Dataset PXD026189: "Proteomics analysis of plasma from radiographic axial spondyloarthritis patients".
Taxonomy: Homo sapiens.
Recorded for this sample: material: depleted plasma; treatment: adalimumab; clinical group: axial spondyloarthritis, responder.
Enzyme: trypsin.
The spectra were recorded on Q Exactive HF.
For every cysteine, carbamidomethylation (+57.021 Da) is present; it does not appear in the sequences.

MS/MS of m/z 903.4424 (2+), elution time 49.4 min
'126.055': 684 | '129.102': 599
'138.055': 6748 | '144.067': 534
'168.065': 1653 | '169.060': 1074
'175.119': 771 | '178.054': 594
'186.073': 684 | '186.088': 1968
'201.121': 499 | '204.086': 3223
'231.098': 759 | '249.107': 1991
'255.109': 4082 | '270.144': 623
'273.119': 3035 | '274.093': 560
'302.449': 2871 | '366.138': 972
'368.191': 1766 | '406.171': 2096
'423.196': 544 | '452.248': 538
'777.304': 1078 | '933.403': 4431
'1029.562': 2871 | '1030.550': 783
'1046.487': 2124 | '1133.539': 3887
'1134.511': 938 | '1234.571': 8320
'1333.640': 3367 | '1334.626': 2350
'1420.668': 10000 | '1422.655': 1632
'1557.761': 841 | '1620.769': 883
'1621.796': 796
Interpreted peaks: 249.107 y2; 777.304 y7; 933.403 y8; 1046.487 y9; 1133.539 y10; 1234.571 y11; 1333.640 y12; 1420.668 y13; 1620.769 y15; 186.088 b2; 273.119 b3; 1029.562 b10; 1557.761 b15; 231.098 y2-H2O; 169.060 b2-NH3; 255.109 b3-H2O; 368.191 b4-H2O; 201.121 SI internal
Likeliest peptide: GQSISVTSIRPCAAETQ[Deamidated], probability 98%
Molecular formula: C73H124N22O29S
Calculated monoisotopic mass: 1804.8625 Da
Error: +4.3 ppm
Share of listed intensity explained: 64%
Bond coverage: 10 of 16
From protein: Complement component C7 (C7, P10643)
Position in protein: 827-843
Observed mass: 1804.870 Da
Residues whose order the peaks leave open: G1-Q2, P11-E15, T16-Q17